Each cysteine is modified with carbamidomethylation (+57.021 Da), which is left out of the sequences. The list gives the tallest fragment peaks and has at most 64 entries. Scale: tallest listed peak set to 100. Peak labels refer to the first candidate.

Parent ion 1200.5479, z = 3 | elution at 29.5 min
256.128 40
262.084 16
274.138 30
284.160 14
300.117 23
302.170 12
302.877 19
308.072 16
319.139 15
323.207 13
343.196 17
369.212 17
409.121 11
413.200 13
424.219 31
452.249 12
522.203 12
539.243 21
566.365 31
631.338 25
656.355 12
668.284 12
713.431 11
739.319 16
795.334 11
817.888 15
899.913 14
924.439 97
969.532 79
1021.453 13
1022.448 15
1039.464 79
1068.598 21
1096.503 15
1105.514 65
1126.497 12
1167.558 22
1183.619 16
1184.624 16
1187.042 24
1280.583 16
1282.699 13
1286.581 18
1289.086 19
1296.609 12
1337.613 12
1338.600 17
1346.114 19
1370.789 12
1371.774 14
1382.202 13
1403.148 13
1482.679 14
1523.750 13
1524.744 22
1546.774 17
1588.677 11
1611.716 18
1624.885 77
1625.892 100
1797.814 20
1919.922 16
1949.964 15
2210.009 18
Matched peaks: {"424.22": "y3 +NYK", "539.24": "y4 +D", "668.28": "y5 +E", "739.32": "y6 +A", "924.44": "y8 +GK", "1039.46": "y9 +N(+0.98)", "1167.56": "y10 +K", "1296.61": "y11 +E", "1482.68": "y12 +W", "1611.72": "y13 +E", "1797.81": "y15 +SV", "2210.01": "y19", "1105.51": "y19^2", "1187.04": "y20^2 +Y", "1289.09": "y22^2 +GF", "1346.11": "y23^2 +N", "274.14": "b3 +SVS", "795.33": "b7", "1022.45": "b9 +IN", "1280.58": "b22^2", "1021.45": "y9-H2O", "1096.50": "y19-H2O^2", "256.13": "b3-H2O", "369.21": "b4-H2O", "262.08": "int(TC)", "284.16": "int(SLT-H2O)", "300.12": "int(PSD)", "302.17": "int(SLT)", "308.07": "int(CM(+15.99))", "319.14": "int(NGF)", "409.12": "int(TCM(+15.99))", "413.20": "int(PSDI)", "522.20": "int(LTCM(+15.99))"}
Ranked matches:
1. SVSLTCM(+15.99)INGFYPSDISVEWEKN(+0.98)GKAEDNYK as its M+1 isotope (0.80)
2. SVSLTCM(+15.99)IN(+0.98)GFYPSDISVEWEKN(+0.98)GKAEDNYK (0.10)
The 1 Da shift has two readings: isotope or deamidation.

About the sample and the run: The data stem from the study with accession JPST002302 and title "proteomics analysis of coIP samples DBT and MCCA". The biological source of the sample is Mus musculus. The sample: treatment: anti-DBT antibody pull-down. The peptides result from digestion with trypsin. Which instrument and fragmentation? Q Exactive and HCD.